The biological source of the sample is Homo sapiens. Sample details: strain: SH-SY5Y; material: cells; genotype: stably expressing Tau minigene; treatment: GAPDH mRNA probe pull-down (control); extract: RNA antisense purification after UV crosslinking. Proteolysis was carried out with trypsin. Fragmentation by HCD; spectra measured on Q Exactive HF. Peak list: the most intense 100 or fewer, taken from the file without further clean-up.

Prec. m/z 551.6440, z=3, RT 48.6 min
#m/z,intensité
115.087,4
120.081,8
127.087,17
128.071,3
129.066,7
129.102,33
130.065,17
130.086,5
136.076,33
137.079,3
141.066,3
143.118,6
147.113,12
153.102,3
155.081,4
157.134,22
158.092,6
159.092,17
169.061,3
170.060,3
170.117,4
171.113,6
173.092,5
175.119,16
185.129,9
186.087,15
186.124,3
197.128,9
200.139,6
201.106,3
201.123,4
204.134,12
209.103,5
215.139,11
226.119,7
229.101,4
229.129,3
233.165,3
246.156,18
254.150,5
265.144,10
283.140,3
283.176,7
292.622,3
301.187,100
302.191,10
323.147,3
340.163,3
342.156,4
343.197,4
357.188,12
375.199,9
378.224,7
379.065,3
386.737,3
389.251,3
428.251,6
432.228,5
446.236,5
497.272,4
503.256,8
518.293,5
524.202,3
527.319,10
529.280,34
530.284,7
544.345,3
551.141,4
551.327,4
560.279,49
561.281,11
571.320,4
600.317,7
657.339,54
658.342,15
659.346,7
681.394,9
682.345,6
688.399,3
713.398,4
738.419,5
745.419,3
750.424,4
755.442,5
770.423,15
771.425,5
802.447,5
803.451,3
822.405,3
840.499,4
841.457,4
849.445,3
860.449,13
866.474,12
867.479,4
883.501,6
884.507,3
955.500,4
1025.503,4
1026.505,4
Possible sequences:
1. ALKDVK[Carbamyl]GQIGAPMPGK, highly likely, 90%
Monoisotopic mass: 1651.9080 Da
Mass error: +1.3 ppm
Matched intensity: 58%
Backbone bonds with an ion: 13 of 15
Source protein: Pyruvate carboxylase, mitochondrial (PC, P11498)
Residues: 1104-1119
Species: Homo sapiens
Precursor neutral mass: 1651.910 Da
Residues whose order the peaks leave open: A1-L2, K3-D4
Fragment assignments: 147.113 [y1+ +K], 204.134 [y2+ +G], 301.187 [y3+ +P], 432.228 [y4+ +M], 529.280 [y5+ +P], 265.144 [y5++], 600.317 [y6+ +A], 657.339 [y7+ +G], 770.423 [y8+ +I], 955.500 [y10+ +GQ], 185.129 [b2+ +AL], 428.251 [b4+ +KD], 527.319 [b5+ +V], 755.442 [b7+ +K[Carbamyl]G], 378.224 [b7++], 883.501 [b8+ +Q], 129.102 [y1-H2O+], 130.086 [y1-NH3+], 186.124 [y2-H2O+], 283.176 [y3-H2O+], 681.394 [b6-NH3+], 738.419 [b7-NH3+], 866.474 [b8-NH3+], 157.134 [a2+], 127.087 [int(PG-CO)], 129.066 [int(GA)], 143.118 [int(IG-CO)], 155.081 [int(PG)], 158.092 [int(GQ-CO)], 171.113 [int(IG)], 186.087 [int(GQ)], 201.106 [int(PM-CO)], 226.119 [int(GAP)], 229.101 [int(PM)], 229.129 [int(K[Carbamyl]G)], 343.197 [int(KDV)], 357.188 [int(K[Carbamyl]GQ)], 302.191 [y3+ isotope], 530.284 [y5+ isotope], 658.342 [y7+ isotope], 659.346 [y7+ 2nd isotope], 771.425 [y8+ isotope], 867.479 [b8-NH3+ isotope], 884.507 [b8+ isotope]